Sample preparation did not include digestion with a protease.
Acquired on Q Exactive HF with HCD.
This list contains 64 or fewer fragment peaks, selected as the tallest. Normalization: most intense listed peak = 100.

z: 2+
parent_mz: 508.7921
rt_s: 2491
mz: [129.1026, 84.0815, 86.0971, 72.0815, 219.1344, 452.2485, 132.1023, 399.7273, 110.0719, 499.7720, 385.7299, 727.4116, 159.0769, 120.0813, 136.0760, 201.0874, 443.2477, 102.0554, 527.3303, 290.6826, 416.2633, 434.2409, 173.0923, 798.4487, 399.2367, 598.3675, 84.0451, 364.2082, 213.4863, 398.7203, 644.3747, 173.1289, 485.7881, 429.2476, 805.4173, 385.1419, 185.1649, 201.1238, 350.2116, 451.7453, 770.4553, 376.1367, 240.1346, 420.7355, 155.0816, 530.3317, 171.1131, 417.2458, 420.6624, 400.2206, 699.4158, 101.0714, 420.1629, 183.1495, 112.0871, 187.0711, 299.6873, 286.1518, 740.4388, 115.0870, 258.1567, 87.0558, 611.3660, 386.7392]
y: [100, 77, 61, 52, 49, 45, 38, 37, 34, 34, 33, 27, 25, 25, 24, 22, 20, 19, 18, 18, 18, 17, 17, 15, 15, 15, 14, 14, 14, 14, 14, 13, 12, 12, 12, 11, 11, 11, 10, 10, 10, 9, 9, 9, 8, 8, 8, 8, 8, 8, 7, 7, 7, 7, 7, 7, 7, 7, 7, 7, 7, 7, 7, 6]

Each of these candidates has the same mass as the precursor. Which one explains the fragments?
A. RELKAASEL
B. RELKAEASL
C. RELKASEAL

Option B, RELKAEASL. Matching b and y ions: 7 for A, 12 for B and 7 for C.

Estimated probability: 99%
Explained peaks:
84.0815  immonium K-NH3
86.0971  immonium L/I
219.1344  y2
132.1023  y1
399.7273  b7^2
727.4116  b6
443.2477  b8^2
102.0554  immonium E
527.3303  b4
290.6826  b5-H2O^2
434.2409  b8-H2O^2
798.4487  b7
399.2367  b3
598.3675  b5
84.0451  immonium E-H2O
364.2082  b6^2
201.1238  y2-H2O
770.4553  a7
400.2206  int KAEA
699.4158  a6
112.0871  immonium R-NH3
299.6873  b5^2
286.1518  b2
258.1567  a2